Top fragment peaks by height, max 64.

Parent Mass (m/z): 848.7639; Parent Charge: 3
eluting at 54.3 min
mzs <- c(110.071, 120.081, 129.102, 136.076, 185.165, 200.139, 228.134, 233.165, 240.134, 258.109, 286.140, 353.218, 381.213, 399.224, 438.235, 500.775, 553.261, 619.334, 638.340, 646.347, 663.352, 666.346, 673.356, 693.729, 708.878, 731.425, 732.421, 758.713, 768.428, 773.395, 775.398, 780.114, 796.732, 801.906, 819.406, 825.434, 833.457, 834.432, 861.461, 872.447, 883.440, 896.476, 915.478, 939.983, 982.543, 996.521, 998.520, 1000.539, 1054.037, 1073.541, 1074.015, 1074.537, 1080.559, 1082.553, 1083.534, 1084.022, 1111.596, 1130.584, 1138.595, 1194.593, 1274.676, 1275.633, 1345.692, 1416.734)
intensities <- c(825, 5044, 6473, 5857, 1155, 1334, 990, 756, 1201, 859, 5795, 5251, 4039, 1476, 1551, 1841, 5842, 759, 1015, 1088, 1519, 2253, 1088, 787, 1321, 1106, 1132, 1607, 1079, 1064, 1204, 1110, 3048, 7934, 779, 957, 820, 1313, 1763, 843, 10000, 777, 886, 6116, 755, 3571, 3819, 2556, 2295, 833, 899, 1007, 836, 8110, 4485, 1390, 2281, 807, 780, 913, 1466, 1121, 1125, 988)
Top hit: [Gln->pyro-Glu]-QGVIGDLLYGEAAYIHELRGQMK
ID confidence: 90%
Theoretical neutral mass: 2543.2842 Da
Error: -5.6 ppm
Intensity explained: 67%
Cleavages seen: 15 of 22
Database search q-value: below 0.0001
Protein: Glycosyl hydrolase family 109 protein 1 (Amuc_0017, B2UL75)
Measured neutral mass: 2543.270 Da
Fragment annotation:
  883.440 y15++
  1082.553 y19++
  801.906 y14++
  129.102 y1-H2O+
  939.983 y16++
  136.076 imm. Y
  553.261 b6+
  286.140 internal-IGD
  353.218 a4+
  381.213 b4+
  998.520 y8+
  996.521 y17++
  1054.037 y18++
  1111.596 y9+
  666.346 b7+
  861.461 y7+
  438.235 b5+
  399.224 internal-IGDL
  1274.676 y10+
  708.878 y12++
  240.134 a3+
  732.421 y6+
  673.356 y11++
  773.395 y13++
  1416.734 y12+
  258.109 internal-GEA
  1073.541 y19-H2O++
  110.071 imm. H
  1130.584 y20-NH3++
  619.334 y5+

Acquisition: Species of origin: Akkermansia muciniphila ATCC BAA-835. The enzyme used for digestion was trypsin. Mass spectrometer: Orbitrap Exploris 480. Fragmentation method: HCD.